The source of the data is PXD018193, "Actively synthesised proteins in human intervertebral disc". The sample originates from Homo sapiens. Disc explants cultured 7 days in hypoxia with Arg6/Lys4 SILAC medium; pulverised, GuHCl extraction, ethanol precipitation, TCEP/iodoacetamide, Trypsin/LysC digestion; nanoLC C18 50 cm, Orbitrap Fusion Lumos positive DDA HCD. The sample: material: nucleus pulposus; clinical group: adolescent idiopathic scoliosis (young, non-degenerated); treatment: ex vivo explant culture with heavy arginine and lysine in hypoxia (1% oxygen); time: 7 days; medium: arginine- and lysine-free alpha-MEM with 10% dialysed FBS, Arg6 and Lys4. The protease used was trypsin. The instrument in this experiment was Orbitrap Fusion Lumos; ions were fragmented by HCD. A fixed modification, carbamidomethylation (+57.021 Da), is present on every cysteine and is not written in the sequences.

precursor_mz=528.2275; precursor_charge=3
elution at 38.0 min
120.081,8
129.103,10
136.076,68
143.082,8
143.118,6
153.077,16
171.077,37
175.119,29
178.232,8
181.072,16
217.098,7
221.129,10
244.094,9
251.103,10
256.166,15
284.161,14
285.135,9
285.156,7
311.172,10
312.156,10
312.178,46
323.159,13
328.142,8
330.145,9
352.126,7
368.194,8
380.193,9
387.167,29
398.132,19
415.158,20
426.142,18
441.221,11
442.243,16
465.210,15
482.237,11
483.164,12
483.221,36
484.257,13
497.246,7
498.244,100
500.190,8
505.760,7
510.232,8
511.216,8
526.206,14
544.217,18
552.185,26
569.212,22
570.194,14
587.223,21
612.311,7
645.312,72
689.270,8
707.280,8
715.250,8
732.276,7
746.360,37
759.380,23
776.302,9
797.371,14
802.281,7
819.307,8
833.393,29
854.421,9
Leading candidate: (+43.01)-HFDGSYSTFGEHR - 0.90
Modifications: carbamylation on the N-terminus
Chemical formula: C69H91N21O23
Precursor mass error: +0.6 ppm
Explained intensity: 48%
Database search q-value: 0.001
Protein match: Alpha-2-macroglobulin (A2M, Q7SIH1)
Annotation: 498.244 = y4; 645.312 = y5; 136.076 = immonium Y; 312.178 = y2; 746.360 = y6; 175.119 = y1; 833.393 = y7; 569.212 = b5-H2O; 587.223 = b5; 181.072 = b1; 153.077 = a1; 323.159 = y5(2+); 441.221 = y3; 251.103 = internal SY; 819.307 = b7-H2O; 328.142 = b2; 500.190 = b4; 120.081 = immonium F; 732.276 = b6-H2O